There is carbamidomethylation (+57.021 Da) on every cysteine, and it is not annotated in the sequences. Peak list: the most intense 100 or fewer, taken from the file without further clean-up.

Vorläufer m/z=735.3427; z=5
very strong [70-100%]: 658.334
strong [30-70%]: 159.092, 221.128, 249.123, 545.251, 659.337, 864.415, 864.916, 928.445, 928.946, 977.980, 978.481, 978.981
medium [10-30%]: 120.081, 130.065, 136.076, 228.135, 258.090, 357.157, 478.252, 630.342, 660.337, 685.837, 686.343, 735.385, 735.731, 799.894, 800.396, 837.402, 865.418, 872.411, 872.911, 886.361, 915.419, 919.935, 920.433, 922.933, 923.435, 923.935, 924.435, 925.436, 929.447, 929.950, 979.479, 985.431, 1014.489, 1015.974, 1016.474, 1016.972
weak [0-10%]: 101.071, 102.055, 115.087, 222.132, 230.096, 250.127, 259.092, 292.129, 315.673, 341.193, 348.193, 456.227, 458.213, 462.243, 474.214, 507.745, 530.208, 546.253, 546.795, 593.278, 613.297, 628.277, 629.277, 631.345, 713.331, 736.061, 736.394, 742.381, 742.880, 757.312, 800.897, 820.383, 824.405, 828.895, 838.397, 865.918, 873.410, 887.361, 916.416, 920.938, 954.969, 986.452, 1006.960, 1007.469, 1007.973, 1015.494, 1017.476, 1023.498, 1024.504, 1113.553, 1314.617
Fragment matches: y3 +GHK = 341.193, y4 +H = 478.252, y5 +N[+0.9840] = 593.278, y7 +PF = 837.402, y8 +S = 924.435, y9 +V = 1023.498, y11 +YQ = 1314.617, y14²⁺ +DVQ = 828.895, y15²⁺ +S = 872.411, y16²⁺ +T = 922.933, y17²⁺ +W = 1015.974, b4 = 474.214, b5 +A = 545.251, b6 +I = 658.334, b8 +PC = 915.419, b8²⁺ = 458.213, b9 +V = 1014.489, b9²⁺ = 507.745, b10 +V = 1113.553, y7-NH3 = 820.383, y12-NH3²⁺ = 713.331, y17-H2O²⁺ = 1006.960, y17-NH3²⁺ = 1007.469, a6 = 630.342, internal VQ = 228.135, internal PC-CO = 230.096, internal PC = 258.090, internal EE = 259.092, internal QY = 292.129, internal PCV = 357.157, internal PCVV = 456.227, internal PCVVGD = 628.277, immonium Q = 101.071, immonium E = 102.055, immonium F = 120.081, immonium Y = 136.076, immonium W = 159.092, b5 isotope = 546.253, a6 isotope = 631.345, b6 isotope = 659.337, b6 2nd isotope = 660.337, y15²⁺ isotope = 872.911, y15²⁺ 2nd isotope = 873.410, b8 isotope = 916.416, y16²⁺ isotope = 923.435, y16²⁺ 2nd isotope = 923.935, y8 isotope = 925.436, y17-NH3²⁺ isotope = 1007.973, b9 isotope = 1015.494, y17²⁺ isotope = 1016.474, y17²⁺ 2nd isotope = 1016.972, y17²⁺ 3rd isotope = 1017.476, y9 isotope = 1024.504
Possible identities:
  GRMEAIPCVVGDEEVWTSDVQYQVSPFN[+0.9840]HGHK (confidence 99%)
Theoretical neutral mass: 3671.6773 Da | Explained intensity: 48% | Bonds covered: 17 of 31 | Source protein: Delta-1-pyrroline-5-carboxylate dehydrogenase, mitochondrial (ALDH4A1, P30038) | Organism: Homo sapiens | Residues the ladder does not order: G1-E4, P7-C8, G11-V15, D19-Q21, Y22-Q23, P26-F27, G30-K32

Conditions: Origin (species): Homo sapiens. The sample: method: Q Exactive, LC-MS/MS. The protease here was trypsin. Fragmentation = HCD.